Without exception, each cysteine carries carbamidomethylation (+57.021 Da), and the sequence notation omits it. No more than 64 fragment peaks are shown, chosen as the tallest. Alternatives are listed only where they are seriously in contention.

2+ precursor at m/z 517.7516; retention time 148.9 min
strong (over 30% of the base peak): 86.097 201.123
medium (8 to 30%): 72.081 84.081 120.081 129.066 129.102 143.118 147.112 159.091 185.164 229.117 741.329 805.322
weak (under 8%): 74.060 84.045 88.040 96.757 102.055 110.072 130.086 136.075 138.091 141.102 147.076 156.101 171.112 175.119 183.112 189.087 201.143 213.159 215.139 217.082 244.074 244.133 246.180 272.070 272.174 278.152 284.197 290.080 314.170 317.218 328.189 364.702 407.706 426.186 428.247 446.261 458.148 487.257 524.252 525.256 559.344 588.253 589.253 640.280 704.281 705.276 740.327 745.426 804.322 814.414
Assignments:
* 147.11 = y1 +K
* 246.18 = y2 +V
* 317.22 = y3 +A
* 446.26 = y4 +E
* 559.34 = y5 +I
* 745.43 = y6 +W
* 290.08 = b2 +EC
* 129.10 = y1-H2O
* 130.09 = y1-NH3
* 428.25 = y4-H2O
* 364.70 = y6-NH3++
* 272.07 = b2-H2O
* 458.15 = b3-H2O
* 102.06 = a1
* 314.17 = int IEA
* 72.08 = imm. V
* 84.05 = imm. E-H2O
* 84.08 = imm. K-NH3
* 86.10 = imm. L/I
* 159.09 = imm. W
Peptide: ECWIEAVK
Confidence in the match: 99%
Formula: C46H71N11O14S; Theoretical neutral mass: 1033.4903 Da; Share of listed intensity explained: 39%; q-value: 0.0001; Measured neutral mass: 1033.489 Da; Residues whose order the peaks leave open: E1-C2

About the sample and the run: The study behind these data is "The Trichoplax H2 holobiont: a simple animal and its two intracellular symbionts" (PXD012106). Taxonomy: Trichoplax sp. H2. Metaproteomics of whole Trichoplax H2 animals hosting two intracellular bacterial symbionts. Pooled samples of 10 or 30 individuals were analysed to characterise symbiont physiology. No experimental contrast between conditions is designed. The sample: material: whole animals. Digestion: trypsin. For these measurements the instrument was Q Exactive and fragmentation was done by HCD.